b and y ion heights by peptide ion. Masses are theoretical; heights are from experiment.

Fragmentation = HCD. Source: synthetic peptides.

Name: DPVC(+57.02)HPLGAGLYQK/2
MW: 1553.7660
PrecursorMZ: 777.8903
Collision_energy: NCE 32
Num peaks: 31
147.113 130 y1
213.087 110 b2
275.171 140 y2
312.155 170 b3
438.235 190 y3
472.186 170 b4
473.771 20 y9 2+
502.735 60 b10 2+
542.301 60 y10 2+
551.319 30 y4
559.277 50 b11 2+
608.340 100 y5
609.245 320 b5
622.316 200 y11 2+
640.808 10 b12 2+
671.850 60 y12 2+
679.377 50 y6
706.298 20 b6
720.377 719 y13 2+
736.399 220 y7
819.382 60 b7
849.483 110 y8
876.403 30 b8
946.536 999 y9
1004.462 130 b10
1083.595 180 y10
1117.546 190 b11
1243.625 140 y11
1280.609 110 b12
1342.694 20 y12
1408.668 40 b13

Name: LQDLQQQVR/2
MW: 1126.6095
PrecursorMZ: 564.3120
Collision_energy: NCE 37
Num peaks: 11
175.119 240 y1
242.150 280 b2
274.187 110 y2
357.177 350 b3
402.246 140 y3
470.261 20 b4
530.305 320 y4
658.363 380 y5
771.447 410 y6
886.474 999 y7
1014.533 80 y8

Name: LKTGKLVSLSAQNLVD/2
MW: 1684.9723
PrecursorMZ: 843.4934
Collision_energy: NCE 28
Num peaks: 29
233.113 60 y2
242.186 140 b2
343.234 30 b3
346.197 20 y3
400.255 20 b4
460.240 30 y4
528.350 80 b5
549.848 10 b11 2+
588.299 30 y5
613.877 100 b12 2+
641.434 70 b6
659.336 20 y6
670.898 699 b13 2+
727.440 999 b14 2+
740.503 330 b7
746.368 40 y7
776.975 579 b15 2+
786.951 20 y15 2+
827.535 80 b8
859.452 20 y8
940.619 210 b9
946.484 40 y9
1027.651 80 b10
1098.688 80 b11
1226.747 100 b12
1340.790 60 b13
1343.753 10 y13
1444.801 60 y14
1453.874 30 b14

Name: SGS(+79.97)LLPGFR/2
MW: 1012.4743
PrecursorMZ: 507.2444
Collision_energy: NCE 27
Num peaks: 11
145.061 20 b2
175.119 10 y1
238.634 30 y4 2+
295.176 10 y5 2+
312.059 30 b3
379.209 20 y3
425.143 10 b4
476.262 999 y4
538.227 10 b5
589.346 200 y5
702.430 50 y6

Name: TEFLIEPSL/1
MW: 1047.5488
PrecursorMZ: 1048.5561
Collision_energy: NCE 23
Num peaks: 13
219.134 60 y2
231.098 20 b2
316.187 290 y3
378.166 140 b3
445.229 310 y4
491.250 370 b4
558.313 70 y5
604.334 360 b5
671.397 30 y6
733.377 999 b6
818.466 60 y7
830.429 30 b7
917.461 40 b8

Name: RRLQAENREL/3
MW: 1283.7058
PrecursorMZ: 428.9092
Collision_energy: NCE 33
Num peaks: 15
132.102 250 y1
157.108 250 b2 2+
213.650 83 b3 2+
277.680 166 b4 2+
313.198 166 b5 2+
377.720 666 b6 2+
417.246 166 y3
426.294 583 b3
434.741 666 b7 2+
531.289 999 y4
564.810 83 y9 2+
660.331 749 y5
731.368 833 y6
859.427 166 y7
972.511 166 y8

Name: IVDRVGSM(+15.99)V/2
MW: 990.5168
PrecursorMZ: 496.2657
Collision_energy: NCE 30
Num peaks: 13
118.086 140 y1
213.160 330 b2
265.122 120 y2
364.208 70 b7 2+
437.726 100 b8 2+
484.288 110 b4
583.356 90 b5
640.378 110 b6
664.345 40 y6
727.410 190 b7
779.372 999 y7
874.445 280 b8
878.440 350 y8